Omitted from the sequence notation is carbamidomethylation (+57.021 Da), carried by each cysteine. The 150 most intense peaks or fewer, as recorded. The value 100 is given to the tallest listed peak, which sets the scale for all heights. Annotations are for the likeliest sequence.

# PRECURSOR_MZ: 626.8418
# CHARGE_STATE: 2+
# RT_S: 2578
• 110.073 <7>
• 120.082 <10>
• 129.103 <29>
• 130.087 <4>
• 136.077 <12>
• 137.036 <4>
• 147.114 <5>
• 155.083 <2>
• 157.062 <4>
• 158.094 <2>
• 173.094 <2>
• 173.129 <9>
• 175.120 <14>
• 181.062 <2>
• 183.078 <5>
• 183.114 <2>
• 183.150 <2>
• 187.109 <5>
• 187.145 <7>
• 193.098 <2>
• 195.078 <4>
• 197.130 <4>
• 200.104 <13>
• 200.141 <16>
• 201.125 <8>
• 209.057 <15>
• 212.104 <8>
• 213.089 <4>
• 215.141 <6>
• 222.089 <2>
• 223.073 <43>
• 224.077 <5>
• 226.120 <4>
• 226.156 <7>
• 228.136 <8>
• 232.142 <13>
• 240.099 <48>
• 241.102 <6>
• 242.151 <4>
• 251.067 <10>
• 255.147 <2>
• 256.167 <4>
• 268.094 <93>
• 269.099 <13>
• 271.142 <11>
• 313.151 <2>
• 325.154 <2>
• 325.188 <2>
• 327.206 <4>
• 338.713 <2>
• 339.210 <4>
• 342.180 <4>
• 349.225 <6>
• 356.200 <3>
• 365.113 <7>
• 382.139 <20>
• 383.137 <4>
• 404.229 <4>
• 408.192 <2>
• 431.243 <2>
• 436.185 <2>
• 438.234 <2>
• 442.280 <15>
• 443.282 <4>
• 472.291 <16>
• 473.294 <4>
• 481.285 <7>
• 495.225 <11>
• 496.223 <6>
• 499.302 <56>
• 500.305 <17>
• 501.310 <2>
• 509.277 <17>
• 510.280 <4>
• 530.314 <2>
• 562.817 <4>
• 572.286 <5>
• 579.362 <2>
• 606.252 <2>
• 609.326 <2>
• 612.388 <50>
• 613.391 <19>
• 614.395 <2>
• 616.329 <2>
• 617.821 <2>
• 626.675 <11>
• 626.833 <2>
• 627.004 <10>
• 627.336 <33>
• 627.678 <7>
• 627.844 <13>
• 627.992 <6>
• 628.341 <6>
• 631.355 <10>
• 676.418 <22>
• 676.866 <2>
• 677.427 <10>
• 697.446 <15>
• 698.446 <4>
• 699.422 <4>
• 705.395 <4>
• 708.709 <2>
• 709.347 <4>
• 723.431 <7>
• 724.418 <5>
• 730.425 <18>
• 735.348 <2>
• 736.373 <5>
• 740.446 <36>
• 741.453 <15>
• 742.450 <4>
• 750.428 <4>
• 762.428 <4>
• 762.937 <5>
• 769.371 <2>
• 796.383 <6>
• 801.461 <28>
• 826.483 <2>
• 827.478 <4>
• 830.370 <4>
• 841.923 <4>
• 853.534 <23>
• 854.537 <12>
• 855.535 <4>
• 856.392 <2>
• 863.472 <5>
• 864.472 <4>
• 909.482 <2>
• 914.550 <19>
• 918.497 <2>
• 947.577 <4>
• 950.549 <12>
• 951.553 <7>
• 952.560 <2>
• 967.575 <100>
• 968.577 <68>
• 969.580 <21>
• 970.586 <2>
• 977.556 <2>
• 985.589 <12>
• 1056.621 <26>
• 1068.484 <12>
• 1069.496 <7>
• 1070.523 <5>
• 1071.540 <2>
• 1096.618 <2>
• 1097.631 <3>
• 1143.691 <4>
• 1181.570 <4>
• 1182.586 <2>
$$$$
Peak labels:
mz,ion
175.120,y1
232.142,y2
442.280,y4
499.302,y5
612.388,y6
740.446,y7
853.534,y8
967.575,y9
1096.618,y10
157.062,b1
158.094,y1-NH3
950.549,y9-NH3
268.094,b2-H2O
382.139,b3-H2O
495.225,b4-H2O
736.373,b6-H2O
155.083,internal-GP
200.141,internal-NL-CO
228.136,internal-NL
242.151,internal-LQ
325.188,internal-GPLG
269.099,b2-H2O+i
443.282,y4+i
500.305,y5+i
501.310,y5+2i
613.391,y6+i
614.395,y6+2i
741.453,y7+i
742.450,y7+2i
854.537,y8+i
855.535,y8+2i
951.553,y9-NH3+i
952.560,y9-NH3+2i
968.577,y9+i
969.580,y9+2i
970.586,y9+3i
Potential peptides:
1. [+42.0106]-NENLQLGPLGR - 0.99
Modifications: acetylation on the N-terminus
Theoretical neutral mass: 1251.6571 Da
Mass error: +9.5 ppm
Matched intensity: 45%
Backbone bonds with an ion: 9 of 10
Residues the ladder does not order: P8-L9

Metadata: This one is from Homo sapiens. The peptides result from digestion with trypsin. Fragmented by HCD.